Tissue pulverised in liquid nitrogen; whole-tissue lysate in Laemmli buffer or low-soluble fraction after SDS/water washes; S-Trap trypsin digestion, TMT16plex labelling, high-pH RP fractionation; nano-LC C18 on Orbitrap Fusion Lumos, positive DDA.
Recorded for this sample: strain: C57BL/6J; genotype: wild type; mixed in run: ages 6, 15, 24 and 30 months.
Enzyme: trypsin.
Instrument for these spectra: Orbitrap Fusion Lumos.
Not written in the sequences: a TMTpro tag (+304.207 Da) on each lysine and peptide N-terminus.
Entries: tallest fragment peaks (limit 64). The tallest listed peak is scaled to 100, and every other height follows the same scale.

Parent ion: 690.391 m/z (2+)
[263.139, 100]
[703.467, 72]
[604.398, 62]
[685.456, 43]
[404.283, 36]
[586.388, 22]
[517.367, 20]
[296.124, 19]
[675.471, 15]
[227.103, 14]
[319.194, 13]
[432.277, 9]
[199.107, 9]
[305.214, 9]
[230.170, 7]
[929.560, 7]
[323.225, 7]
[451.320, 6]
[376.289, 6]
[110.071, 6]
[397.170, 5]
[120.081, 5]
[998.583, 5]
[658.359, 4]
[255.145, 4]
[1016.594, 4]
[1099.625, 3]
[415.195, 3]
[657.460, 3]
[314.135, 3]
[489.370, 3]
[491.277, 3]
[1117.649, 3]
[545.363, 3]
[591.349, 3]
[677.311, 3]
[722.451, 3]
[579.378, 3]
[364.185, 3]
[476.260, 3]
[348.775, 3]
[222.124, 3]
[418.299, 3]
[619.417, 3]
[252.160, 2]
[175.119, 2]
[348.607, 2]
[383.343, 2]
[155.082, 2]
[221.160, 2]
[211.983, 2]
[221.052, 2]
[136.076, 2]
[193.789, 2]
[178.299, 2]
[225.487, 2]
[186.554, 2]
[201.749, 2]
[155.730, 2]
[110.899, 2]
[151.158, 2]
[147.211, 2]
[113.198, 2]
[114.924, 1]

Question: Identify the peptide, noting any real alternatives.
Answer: {"VLSVPESTPF": "99%"}

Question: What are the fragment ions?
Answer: 263.139 (y2), 364.185 (y3), 677.311 (y6), 404.283 (b1), 517.367 (b2), 604.398 (b3), 703.467 (b4), 929.560 (b6), 1016.594 (b7), 1117.649 (b8), 586.388 (b3-H2O), 685.456 (b4-H2O), 998.583 (b7-H2O), 1099.625 (b8-H2O), 376.289 (a1), 489.370 (a2), 675.471 (a4), 199.107 (TP internal), 227.103 (PE internal), 296.124 (PES-H2O internal), 314.135 (PES internal), 120.081 (Imm-F), 305.214 (intact tag)

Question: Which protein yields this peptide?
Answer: Ubiquitin-fold modifier 1 (Ufm1, P61961), residues 20 to 29.